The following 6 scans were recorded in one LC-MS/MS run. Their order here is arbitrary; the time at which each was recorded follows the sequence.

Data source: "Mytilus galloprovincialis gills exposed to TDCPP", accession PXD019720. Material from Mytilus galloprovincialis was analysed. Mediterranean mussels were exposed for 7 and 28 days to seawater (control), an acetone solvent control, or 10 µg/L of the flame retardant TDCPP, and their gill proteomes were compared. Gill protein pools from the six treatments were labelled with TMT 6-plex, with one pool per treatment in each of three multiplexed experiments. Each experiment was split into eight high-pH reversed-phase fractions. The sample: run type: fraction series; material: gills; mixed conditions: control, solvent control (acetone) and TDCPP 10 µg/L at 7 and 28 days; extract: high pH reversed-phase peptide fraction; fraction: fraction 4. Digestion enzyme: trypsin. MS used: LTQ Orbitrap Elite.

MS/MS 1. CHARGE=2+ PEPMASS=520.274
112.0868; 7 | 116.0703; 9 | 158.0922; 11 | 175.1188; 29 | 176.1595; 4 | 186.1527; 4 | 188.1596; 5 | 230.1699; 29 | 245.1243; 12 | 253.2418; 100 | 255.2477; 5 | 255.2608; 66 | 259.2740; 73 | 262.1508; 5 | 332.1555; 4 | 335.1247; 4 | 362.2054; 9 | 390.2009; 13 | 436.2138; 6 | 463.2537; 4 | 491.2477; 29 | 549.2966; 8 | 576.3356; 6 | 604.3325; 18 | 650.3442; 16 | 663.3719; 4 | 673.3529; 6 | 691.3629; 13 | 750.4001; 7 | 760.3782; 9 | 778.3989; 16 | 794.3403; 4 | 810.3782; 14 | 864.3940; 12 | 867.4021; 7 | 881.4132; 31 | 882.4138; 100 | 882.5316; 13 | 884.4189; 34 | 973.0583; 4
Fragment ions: imm. R-NH3 (112.0868), y1-NH3 (158.0922), y1 (175.1188), cleaved tag (230.1699), y2-NH3 (245.1243), y2 (262.1508), y3-NH3 (332.1555), a1 (362.2054), b1 (390.2009), y4 (436.2138), a2 (463.2537), b2 (491.2477), y5 (549.2966), a3 (576.3356), b3 (604.3325), y6 (650.3442), a4 (663.3719), b4-H2O (673.3529), b4 (691.3629), a5 (750.4001), b5-H2O (760.3782), b5 (778.3989)
Best hit: (+229.16)-C(+57.02)TLSSSR
Match confidence: 0.99
Other contenders: nothing close
RT: 31.4 min

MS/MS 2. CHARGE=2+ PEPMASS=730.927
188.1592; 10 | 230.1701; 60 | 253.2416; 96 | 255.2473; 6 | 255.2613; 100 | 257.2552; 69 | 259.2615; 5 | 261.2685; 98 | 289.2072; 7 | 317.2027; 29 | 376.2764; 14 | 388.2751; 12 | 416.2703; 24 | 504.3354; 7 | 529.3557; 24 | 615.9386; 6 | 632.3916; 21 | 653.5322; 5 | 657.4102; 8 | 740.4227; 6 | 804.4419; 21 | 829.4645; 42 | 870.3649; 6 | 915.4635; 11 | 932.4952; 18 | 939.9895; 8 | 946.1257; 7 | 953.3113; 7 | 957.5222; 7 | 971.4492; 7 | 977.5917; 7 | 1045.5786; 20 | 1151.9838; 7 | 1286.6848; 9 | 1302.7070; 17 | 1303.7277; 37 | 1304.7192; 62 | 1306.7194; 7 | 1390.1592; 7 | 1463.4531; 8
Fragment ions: cleaved tag (230.1701), a1 (289.2072), b1 (317.2027), y1 (376.2764), a2 (388.2751), b2 (416.2703), y2 (504.3354), b3 (529.3557), y3 (632.3916), b4 (657.4102), y5 (804.4419), b6 (829.4645), y6 (932.4952), b7 (957.5222), y7 (1045.5786)
Best hit: (+229.16)-SVLQGDQQK(+229.16)
Match confidence: 0.99
Other contenders: nothing close
RT: 71.1 min

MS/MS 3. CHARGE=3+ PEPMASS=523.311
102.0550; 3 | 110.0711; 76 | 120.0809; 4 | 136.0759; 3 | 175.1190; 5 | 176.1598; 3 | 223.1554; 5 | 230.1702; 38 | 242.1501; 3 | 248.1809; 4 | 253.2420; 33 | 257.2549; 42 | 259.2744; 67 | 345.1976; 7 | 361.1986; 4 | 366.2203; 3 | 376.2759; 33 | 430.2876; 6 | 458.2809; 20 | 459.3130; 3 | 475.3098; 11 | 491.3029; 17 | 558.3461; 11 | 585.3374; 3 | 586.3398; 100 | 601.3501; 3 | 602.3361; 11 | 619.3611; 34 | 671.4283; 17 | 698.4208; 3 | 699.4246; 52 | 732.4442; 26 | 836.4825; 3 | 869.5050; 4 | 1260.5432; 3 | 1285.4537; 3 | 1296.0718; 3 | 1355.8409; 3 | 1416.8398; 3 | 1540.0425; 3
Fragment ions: imm. H (110.0711), cleaved tag (230.1702), internal LQ (242.1501), b1 (345.1976), y1 (376.2759), a2 (430.2876), b2 (458.2809), y2 (491.3029), a3 (558.3461), b3 (586.3398), y3-H2O (601.3501), y3-NH3 (602.3361), y3 (619.3611), a4 (671.4283), b4 (699.4246), y4 (732.4442), b5 (836.4825), y5 (869.5050)
Best hit: (+229.16)-DLQLHLQDK(+229.16)
Match confidence: 0.99
Other contenders: nothing close
RT: 104.0 min

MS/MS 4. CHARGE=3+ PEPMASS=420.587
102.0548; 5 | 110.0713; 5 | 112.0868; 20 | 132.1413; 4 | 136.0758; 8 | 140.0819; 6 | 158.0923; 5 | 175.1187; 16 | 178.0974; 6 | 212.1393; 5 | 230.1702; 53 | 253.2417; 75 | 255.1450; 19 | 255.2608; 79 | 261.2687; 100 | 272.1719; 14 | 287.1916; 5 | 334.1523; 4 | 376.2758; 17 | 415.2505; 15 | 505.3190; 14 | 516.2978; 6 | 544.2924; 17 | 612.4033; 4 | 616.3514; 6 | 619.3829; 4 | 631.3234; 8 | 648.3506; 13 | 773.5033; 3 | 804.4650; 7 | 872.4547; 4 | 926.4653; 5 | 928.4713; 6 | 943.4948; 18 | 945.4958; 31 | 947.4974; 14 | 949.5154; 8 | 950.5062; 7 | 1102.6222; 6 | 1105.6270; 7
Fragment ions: imm. E (102.0548), imm. R-NH3 (112.0868), y1-NH3 (158.0923), y1 (175.1187), cleaved tag (230.1702), y2-NH3 (255.1450), y2 (272.1719), b1 (287.1916), b2 (415.2505), a3 (516.2978), b3 (544.2924), y3-NH3 (612.4033), b4 (631.3234)
Best hit: (+229.16)-GQESK(+229.16)PR
Match confidence: 0.99
Other contenders: nothing close
RT: 22.7 min

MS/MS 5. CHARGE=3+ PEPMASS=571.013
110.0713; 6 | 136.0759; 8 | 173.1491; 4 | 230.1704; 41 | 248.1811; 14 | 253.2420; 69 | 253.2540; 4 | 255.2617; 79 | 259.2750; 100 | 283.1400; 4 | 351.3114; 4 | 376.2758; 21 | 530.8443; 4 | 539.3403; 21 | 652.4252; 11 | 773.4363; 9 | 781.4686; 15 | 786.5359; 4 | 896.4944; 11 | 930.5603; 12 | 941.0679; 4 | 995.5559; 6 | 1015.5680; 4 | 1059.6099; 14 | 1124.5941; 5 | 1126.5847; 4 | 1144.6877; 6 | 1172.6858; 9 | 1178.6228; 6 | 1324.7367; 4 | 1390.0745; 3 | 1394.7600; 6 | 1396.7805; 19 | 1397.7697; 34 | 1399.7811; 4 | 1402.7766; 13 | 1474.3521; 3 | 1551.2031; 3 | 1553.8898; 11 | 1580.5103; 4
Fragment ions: imm. Y (136.0759), cleaved tag (230.1704), y1 (376.2758), y2 (539.3403), y3 (652.4252), y4 (781.4686), y5 (896.4944), b4 (930.5603), y6 (995.5559), b5 (1059.6099), y7 (1124.5941), b6 (1172.6858)
Best hit: (+229.16)-K(+229.16)EVDELYK(+229.16)
Match confidence: 0.99
Other contenders: nothing close
RT: 94.5 min

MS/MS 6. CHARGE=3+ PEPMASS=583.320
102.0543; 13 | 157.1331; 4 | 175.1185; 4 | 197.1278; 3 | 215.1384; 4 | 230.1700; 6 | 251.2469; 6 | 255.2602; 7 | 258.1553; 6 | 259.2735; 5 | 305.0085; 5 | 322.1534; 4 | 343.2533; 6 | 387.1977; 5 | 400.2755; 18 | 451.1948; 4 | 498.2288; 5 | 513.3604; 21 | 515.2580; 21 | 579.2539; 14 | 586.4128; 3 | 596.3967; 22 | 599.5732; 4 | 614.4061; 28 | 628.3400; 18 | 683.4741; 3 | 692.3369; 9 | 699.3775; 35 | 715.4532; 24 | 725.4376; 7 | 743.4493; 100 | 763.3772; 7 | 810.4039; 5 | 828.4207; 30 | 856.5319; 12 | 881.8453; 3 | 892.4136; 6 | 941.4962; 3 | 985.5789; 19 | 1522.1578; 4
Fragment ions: imm. E (102.0543), y1 (175.1185), internal LT-H2O (197.1278), internal LT (215.1384), cleaved tag (230.1700), y2-CH4SO (258.1553), y2 (322.1534), b1 (343.2533), y3-CH4SO (387.1977), b2 (400.2755), y3 (451.1948), b3 (513.3604), y4-CH4SO (515.2580), y4 (579.2539), a4 (586.4128), b4-H2O (596.3967), b4 (614.4061), y5-CH4SO (628.3400), y5 (692.3369), y6-CH4SO (699.3775), a5 (715.4532), b5-H2O (725.4376), b5 (743.4493), y6 (763.3772), y7-CH4SO (828.4207), b6 (856.5319), y7 (892.4136), y8-CH4SO (941.4962), b7 (985.5789)
Best hit: (+229.16)-LGLTEIEAIQEM(+15.99)R
Match confidence: 0.99
Other contenders: nothing close
RT: 153.0 min